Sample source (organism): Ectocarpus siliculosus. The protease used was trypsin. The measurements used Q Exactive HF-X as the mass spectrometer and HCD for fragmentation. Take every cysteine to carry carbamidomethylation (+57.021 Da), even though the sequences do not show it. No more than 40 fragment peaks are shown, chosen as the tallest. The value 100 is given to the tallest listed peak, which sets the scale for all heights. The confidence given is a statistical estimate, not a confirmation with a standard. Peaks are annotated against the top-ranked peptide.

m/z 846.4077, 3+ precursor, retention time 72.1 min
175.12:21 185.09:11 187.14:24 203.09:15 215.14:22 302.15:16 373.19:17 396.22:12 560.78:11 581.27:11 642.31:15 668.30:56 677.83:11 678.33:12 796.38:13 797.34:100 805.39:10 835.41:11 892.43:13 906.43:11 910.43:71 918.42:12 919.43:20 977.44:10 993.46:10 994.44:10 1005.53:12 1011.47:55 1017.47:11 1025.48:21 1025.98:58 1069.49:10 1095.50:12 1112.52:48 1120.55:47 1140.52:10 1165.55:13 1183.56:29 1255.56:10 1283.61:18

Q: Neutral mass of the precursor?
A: The value is 2536.201 Da, the product of (m/z − 1.00728) and 3.

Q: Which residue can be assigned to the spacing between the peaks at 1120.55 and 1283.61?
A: Gap 163.06: tyrosine (Y), residue mass 163.06.

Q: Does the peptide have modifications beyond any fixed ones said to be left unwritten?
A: Yes, the peptide bears deamidation on Q17.

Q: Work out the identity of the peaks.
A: 175.12 [y1+], 581.27 [y4+], 668.30 [y5+], 797.34 [y6+], 910.43 [y7+], 1011.47 [y8+], 1112.52 [y9+], 1183.56 [y10+], 215.14 [b2+], 1005.53 [b9+], 1120.55 [b10+], 560.78 [b10++], 1283.61 [b11+], 642.31 [b11++], 677.83 [b12++], 993.46 [y8-H2O+], 994.44 [y8-NH3+], 1095.50 [y9-NH3+], 1165.55 [y10-H2O+], 805.39 [b15-H2O++], 187.14 [a2+], 678.33 [b12++ isotope]

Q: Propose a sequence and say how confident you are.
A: LTFTEKDGIDYAATTIQ(deam)SNYER (confidence 99%)